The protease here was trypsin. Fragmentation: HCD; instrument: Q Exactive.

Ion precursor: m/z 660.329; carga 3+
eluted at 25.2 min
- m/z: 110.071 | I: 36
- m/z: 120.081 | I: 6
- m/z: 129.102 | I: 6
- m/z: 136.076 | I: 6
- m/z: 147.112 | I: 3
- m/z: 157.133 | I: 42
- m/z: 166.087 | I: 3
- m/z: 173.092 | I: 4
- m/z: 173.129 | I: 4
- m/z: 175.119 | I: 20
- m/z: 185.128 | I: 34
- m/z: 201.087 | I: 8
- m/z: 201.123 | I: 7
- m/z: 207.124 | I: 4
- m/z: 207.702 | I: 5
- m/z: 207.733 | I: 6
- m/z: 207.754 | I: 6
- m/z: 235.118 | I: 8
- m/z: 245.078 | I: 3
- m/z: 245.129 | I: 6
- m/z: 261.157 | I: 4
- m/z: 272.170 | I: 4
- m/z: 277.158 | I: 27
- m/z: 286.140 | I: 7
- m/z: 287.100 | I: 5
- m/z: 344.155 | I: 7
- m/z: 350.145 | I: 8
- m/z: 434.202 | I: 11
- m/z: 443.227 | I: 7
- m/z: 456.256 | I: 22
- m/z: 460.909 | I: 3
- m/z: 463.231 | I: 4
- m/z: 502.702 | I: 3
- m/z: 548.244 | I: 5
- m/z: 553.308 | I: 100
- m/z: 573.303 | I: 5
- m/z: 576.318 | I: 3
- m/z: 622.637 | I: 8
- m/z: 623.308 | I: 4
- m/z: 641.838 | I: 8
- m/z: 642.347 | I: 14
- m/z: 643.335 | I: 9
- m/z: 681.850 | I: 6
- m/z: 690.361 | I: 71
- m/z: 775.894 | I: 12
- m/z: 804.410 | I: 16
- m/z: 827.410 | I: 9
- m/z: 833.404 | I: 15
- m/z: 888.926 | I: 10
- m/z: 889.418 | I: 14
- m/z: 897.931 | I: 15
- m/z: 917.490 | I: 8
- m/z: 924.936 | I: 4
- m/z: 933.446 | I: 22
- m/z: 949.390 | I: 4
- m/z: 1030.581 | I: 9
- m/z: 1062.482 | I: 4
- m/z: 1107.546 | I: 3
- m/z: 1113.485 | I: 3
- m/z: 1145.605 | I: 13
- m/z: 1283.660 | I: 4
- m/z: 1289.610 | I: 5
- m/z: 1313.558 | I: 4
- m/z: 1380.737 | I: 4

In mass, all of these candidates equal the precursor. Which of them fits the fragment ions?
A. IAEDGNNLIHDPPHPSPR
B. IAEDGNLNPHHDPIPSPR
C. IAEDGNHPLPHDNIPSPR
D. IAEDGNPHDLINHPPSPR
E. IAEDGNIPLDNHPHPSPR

D, that is, IAEDGNPHDLINHPPSPR.

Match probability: 99%
Assigned peaks: y(5) 553.308, y(6) 690.361, a(2) 157.133, imm H 110.071, b(2) 185.128, y(5)++ 277.158, y(17)++ 933.446, y(4) 456.256, y(1) 175.119, y(7) 804.410, y(16)++ 897.931, y(15)++ 833.404, y(16)-NH3++ 889.418, y(10) 1145.605, y(14)++ 775.894, y(16)-H2O++ 888.926, y(9) 1030.581, y(17)+++ 622.637, y(8) 917.490, y(11)++ 641.838, internal AE 201.087, internal PHD 350.145, internal PH 235.118, y(12)-NH3++ 681.850, b(12) 1289.610, y(10)++ 573.303, internal DGN 287.100, internal PH-CO 207.124, internal PHDL 463.231, y(2) 272.170, y(17)-NH3++ 924.936, b(10) 1062.482, internal AE-CO 173.092, b(9) 949.390, internal ED 245.078